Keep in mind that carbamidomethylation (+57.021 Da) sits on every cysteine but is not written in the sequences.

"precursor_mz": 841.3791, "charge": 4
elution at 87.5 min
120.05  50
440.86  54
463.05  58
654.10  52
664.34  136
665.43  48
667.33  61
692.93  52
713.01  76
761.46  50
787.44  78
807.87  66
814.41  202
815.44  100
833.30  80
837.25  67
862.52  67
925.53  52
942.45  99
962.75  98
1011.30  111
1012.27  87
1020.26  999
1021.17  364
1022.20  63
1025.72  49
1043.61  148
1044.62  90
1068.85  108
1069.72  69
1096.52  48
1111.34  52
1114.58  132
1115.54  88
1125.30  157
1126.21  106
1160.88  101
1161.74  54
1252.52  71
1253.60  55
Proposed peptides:
1) NYRDDPFASADWRAEEDPLATQFDEFEK: 90%
Explained intensity: 70%
Bond coverage: 12 of 27
Neutral mass: 3361.487 Da
Assigned peaks: 1020.26 [b17²⁺]; 814.41 [y6]; 1125.30 [b19²⁺]; 1043.61 [y8]; 664.34 [b5]; 1114.58 [y9]; 1011.30 [b17-H2O²⁺ or b17-NH3²⁺]; 1068.85 [b18²⁺]; 1160.88 [b20²⁺]; 815.44 [y6 iso1]; 942.45 [y7]; 962.75 [b16²⁺]; 1044.62 [y8 iso1]; 1115.54 [y9 iso1]; 833.30 [b14²⁺]; 1252.52 [b11]; 837.25 [p-H2O⁴⁺]; 667.33 [y5]; 1253.60 [b11 iso1]; 925.53 [y7-NH3]; 120.05 [imm. F]; 761.46 [b6]; 1096.52 [y9-H2O]; 665.43 [b5 iso1]

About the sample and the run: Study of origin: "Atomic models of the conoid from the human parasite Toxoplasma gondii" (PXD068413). The analysed material came from Toxoplasma gondii. Protein digestion was performed with trypsin. MS instrument: Orbitrap Eclipse. Fragment masses are of low resolution, good to about 0.5 m/z.